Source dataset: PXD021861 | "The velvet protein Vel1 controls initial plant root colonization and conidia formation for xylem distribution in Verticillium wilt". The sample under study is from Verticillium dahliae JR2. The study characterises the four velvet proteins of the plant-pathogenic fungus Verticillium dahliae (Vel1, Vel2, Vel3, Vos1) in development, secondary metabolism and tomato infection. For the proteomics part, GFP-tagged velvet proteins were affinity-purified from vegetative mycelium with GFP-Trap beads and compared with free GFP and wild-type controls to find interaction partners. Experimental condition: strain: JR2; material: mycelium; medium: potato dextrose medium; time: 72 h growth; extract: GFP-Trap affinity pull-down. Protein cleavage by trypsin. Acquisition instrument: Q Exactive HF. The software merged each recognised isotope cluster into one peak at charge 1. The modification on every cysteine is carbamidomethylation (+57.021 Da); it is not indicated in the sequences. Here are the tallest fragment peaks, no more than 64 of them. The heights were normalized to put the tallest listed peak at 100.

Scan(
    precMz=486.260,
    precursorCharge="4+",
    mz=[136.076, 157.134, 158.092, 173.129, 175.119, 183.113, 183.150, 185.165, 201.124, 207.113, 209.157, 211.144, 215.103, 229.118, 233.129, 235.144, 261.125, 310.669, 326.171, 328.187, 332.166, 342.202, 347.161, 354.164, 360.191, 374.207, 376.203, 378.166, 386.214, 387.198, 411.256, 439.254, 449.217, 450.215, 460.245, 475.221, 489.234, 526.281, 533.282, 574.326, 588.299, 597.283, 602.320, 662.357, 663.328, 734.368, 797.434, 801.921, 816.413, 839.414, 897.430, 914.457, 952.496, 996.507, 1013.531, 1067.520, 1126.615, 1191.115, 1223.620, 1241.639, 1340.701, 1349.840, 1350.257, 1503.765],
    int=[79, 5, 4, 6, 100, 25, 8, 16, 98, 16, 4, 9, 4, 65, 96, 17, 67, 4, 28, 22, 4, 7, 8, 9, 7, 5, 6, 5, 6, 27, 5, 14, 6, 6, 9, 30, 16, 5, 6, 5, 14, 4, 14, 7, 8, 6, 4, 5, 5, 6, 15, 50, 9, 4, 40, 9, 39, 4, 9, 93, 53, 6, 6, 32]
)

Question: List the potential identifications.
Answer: {"LDLPYVDLVYAHRPDR": 0.99}

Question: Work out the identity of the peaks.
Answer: 136.08: imm. Y; 158.09: y1-NH3; 175.12: y1; 183.15: LP-CO internal; 201.12: a2; 211.14: LP internal; 215.10: VD internal; 229.12: b2; 233.13: PY-CO internal; 261.13: PY internal; 326.17: DLP internal; 328.19: VDL internal; 332.17: y5-NH3(2+); 342.20: b3; 360.19: PYV internal; 374.21: LPY internal; 376.20: y6(2+); 378.17: YVD internal; 387.20: y3; 439.25: b4; 449.22: y7-NH3(2+); 475.22: PYVD internal; 489.23: DLPY internal; 574.33: a5; 588.30: PYVDL internal; 602.32: b5; 662.36: y5-H2O; 663.33: y5-NH3; 734.37: y6-NH3; 816.41: b7; 897.43: y7-NH3; 914.46: y7; 996.51: y8-NH3; 1013.53: y8; 1126.62: y9; 1223.62: y10-H2O; 1241.64: y10; 1340.70: y11; 1503.77: y12